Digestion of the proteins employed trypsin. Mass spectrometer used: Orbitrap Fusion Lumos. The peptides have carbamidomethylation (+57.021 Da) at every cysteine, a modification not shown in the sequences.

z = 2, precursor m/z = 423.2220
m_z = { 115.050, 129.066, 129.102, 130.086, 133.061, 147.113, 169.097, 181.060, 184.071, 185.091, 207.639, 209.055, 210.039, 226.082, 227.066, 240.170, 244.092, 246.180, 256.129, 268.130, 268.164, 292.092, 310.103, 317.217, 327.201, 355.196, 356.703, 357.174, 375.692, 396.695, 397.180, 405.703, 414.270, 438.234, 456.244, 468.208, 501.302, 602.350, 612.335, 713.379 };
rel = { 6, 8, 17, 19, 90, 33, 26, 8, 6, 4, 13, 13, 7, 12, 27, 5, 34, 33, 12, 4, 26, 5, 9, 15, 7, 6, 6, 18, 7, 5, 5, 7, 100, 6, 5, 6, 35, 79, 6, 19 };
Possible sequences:
1) DQTSPAVK (0.99)
Modifications: none | Elemental formula: C35H60N10O14 | Error: +0.5 ppm | Share of listed intensity explained: 71% | Cleavages seen: 6 of 7 | Measured neutral mass: 844.429 Da | Order taken from the database: D1-Q2
What each peak is:
147.113,y1
246.180,y2
317.217,y3
414.270,y4
207.639,y4++
501.302,y5
602.350,y6
244.092,b2
129.102,y1-H2O
130.086,y1-NH3
713.379,y7-NH3
356.703,y7-H2O++
226.082,b2-H2O
227.066,b2-NH3
169.097,int(PA)
185.091,int(SP)
256.129,int(SPA)
268.164,int(PAV)
355.196,int(SPAV)
357.174,int(TSPA)